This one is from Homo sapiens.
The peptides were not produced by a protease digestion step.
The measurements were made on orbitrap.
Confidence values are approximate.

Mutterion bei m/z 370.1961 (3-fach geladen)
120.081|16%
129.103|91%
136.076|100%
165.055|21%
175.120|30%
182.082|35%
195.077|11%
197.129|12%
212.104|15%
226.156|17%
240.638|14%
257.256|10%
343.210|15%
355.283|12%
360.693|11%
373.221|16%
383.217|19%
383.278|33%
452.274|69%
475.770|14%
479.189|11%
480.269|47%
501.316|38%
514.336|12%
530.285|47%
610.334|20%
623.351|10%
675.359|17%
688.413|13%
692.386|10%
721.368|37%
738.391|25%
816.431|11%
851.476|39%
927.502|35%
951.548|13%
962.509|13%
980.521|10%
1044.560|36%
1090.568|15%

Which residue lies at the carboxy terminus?
Y, that is, tyrosine.

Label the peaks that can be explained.
182.082 -> y1 +Y | 610.334 -> y5 | 738.391 -> y6 +Q | 851.476 -> y7 +I | 980.521 -> y8 +E | 927.502 -> b8 | 721.368 -> y6-NH3 | 360.693 -> y6-H2O++ | 962.509 -> y8-H2O | 136.076 -> Imm-Y

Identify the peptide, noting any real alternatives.
QEIQRKSGY
Est. probability: 0.99
Competing matches: nothing close

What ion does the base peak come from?
m/z 136.076 represents Imm-Y, namely the immonium ion of tyrosine.